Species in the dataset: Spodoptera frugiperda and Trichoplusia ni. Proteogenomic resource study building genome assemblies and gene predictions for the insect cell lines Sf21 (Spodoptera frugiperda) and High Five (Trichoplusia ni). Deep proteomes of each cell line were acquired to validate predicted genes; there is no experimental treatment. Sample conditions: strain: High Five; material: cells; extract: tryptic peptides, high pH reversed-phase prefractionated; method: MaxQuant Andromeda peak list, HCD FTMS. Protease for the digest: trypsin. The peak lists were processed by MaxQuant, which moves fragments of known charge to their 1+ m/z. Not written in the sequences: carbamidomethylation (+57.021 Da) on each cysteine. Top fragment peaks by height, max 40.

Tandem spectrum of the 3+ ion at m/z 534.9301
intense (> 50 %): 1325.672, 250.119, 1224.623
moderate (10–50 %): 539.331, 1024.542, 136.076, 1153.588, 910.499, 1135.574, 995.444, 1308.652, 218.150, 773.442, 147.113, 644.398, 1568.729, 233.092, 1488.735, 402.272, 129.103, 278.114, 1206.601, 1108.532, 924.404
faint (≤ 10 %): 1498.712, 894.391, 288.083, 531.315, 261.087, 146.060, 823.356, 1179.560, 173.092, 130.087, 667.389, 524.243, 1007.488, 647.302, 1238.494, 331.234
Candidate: NYTAENHELEALAK (confidence 0.99)
PTMs: none
Error: -0.0 ppm
Share of listed intensity explained: 74%
Cleavages seen: 13 of 13
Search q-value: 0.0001
Protein match: Ferritin light chain (Fer2LCH, A0A7E5WUT2)
Location: 134-147
Measured neutral mass: 1601.768 Da
Order taken from the database: none
Ions assigned:
y1 147.113
y2 218.150
y3 331.234
y4 402.272
y5 531.315
y6 644.398
y7 773.442
y8 910.499
y9 1024.542
y10 1153.588
y11 1224.623
y12 1325.672
y13 1488.735
b2 278.114
y1-H2O 129.103
y1-NH3 130.087
y10-H2O 1135.574
y12-NH3 1308.652
b2-NH3 261.087
a2 250.119
internal TA 173.092
immonium Y 136.076